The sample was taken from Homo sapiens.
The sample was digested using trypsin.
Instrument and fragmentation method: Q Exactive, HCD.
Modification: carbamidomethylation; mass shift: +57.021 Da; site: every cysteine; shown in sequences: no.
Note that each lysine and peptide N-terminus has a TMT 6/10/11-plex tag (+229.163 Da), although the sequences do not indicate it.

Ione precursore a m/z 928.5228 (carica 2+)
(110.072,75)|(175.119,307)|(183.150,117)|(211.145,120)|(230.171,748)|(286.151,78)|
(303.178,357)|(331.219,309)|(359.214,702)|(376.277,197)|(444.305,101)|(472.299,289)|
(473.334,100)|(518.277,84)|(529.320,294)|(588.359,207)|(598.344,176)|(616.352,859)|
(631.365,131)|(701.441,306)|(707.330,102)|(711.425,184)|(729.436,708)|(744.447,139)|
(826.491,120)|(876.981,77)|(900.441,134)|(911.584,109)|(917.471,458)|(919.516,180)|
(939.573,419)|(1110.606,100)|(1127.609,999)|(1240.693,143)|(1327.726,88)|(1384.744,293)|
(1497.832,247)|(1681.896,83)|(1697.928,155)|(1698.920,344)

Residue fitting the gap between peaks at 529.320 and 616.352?
The gap comes to 87.032. The residue that fits is serine (S), residue mass 87.032.

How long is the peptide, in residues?
The peptide is 15 residues long.

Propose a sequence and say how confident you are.
ELGSLPLPLSTSEQR
Est. probability: 99%

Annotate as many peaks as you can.
| m/z | ion |
|---|---|
| 175.119 | y1 |
| 183.150 | int. LP-CO |
| 211.145 | int. LP |
| 230.171 | cleaved tag |
| 286.151 | y2-NH3 |
| 303.178 | y2 |
| 331.219 | a1 |
| 359.214 | b1 |
| 444.305 | a2 |
| 472.299 | b2 |
| 529.320 | b3 |
| 588.359 | a4 |
| 598.344 | b4-H2O |
| 616.352 | b4 |
| 701.441 | a5 |
| 707.330 | y6 |
| 711.425 | b5-H2O |
| 729.436 | b5 |
| 826.491 | b6 |
| 900.441 | y8-NH3 |
| 911.584 | a7 |
| 917.471 | y8 |
| 919.516 | precursor-H2O++ |
| 939.573 | b7 |
| 1127.609 | y10 |
| 1240.693 | y11 |
| 1327.726 | y12 |
| 1384.744 | y13 |
| 1497.832 | y14 |

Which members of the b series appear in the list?
b1, b2, b3, b4, b5, b6 and b7.

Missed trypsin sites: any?
No.

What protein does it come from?
Syntaxin-12 (STX12, Q86Y82), residues 83 to 97.